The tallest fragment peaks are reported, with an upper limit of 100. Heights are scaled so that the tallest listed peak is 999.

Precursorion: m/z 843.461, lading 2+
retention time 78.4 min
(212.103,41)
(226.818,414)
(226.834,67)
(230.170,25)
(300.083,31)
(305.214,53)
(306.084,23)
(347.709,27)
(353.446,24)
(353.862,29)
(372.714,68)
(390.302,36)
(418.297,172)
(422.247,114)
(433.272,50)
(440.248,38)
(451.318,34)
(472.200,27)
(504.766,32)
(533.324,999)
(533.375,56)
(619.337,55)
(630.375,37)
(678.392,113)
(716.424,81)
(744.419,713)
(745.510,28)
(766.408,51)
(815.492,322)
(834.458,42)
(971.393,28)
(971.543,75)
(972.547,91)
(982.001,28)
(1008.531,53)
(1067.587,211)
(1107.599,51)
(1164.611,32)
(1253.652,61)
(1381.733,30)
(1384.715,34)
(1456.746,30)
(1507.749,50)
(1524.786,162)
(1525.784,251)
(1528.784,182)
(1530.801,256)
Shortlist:
  [+304.2071]-QADFIEVGYALR - 90%
Modifications: a TMTpro tag on the N-terminus
Share of listed intensity explained: 14%
Bond coverage: 6 of 11
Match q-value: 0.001
Protein: Type II secretion system protein J (Bd1588, Q6MMN8)
Location: 154-165
Species: Bdellovibrio bacteriovorus
Fragment matches:
305.214 → intact tag
433.272 → b1+
619.337 → b3+
678.392 → y6+
766.408 → b4+
834.458 → p-H2O++
1008.531 → b6+
1067.587 → y9+
1107.599 → b7+
1164.611 → b8+
1253.652 → y11+

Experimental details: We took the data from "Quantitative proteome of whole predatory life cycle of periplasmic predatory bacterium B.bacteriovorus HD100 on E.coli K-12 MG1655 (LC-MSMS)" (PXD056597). The sample material stems from Bdellovibrio bacteriovorus HD100. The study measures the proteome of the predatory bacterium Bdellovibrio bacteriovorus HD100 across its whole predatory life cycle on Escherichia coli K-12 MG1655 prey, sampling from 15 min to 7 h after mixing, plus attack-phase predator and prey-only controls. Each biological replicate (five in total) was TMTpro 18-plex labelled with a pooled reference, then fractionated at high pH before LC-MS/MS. The sample was digested using trypsin. The experiment used Orbitrap Fusion Lumos as its mass spectrometer.